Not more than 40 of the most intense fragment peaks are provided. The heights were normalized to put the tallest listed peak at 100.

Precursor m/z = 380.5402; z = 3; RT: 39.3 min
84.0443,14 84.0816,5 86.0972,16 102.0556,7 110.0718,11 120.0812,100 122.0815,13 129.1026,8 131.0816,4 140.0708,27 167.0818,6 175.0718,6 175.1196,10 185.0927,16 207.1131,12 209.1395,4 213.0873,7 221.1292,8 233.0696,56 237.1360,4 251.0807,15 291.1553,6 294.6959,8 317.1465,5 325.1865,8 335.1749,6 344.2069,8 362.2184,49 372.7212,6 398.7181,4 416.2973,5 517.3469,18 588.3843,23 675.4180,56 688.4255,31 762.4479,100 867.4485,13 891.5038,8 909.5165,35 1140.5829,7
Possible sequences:
1. ETFSSATKRL, 99%
Modified residues: none
Molecular formula: C49H82N14O17
Monoisotopic mass: 1138.5982 Da
Precursor error: +0.5 ppm
Matched intensity: 55%
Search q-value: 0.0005
Species: Homo sapiens
Measured neutral mass: 1138.599 Da
Order not shown by the fragments: E1-T2, K8-L10
Assignments:
84.0443,14(immonium E-H2O) 84.0816,5(immonium K-NH3) 86.0972,16(immonium L/I) 102.0556,7(a_1+) 110.0718,11(?) 120.0812,100(immonium F) 122.0815,13(?) 129.1026,8(?) 131.0816,4(?) 140.0708,27(?) 167.0818,6(?) 175.0718,6(int(SS)) 175.1196,10(?) 185.0927,16(?) 207.1131,12(?) 209.1395,4(?) 213.0873,7(b_2-H2O+) 221.1292,8(?) 233.0696,56(?) 237.1360,4(?) 251.0807,15(?) 291.1553,6(?) 294.6959,8(y_5++) 317.1465,5(?) 325.1865,8(?) 335.1749,6(?) 344.2069,8(?) 362.2184,49(?) 372.7212,6(y_7-H2O++) 398.7181,4(?) 416.2973,5(y_3+) 517.3469,18(y_4+) 588.3843,23(y_5+) 675.4180,56(y_6+) 688.4255,31(?) 762.4479,100(y_7+) 867.4485,13(?) 891.5038,8(y_8-H2O+) 909.5165,35(y_8+) 1140.5829,7(?)

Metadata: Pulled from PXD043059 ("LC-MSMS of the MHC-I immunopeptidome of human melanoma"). Taxon: Homo sapiens. Recorded for this sample: extract: MHC class I immunoprecipitated peptides. Protease digestion: not performed. MS used: orbitrap.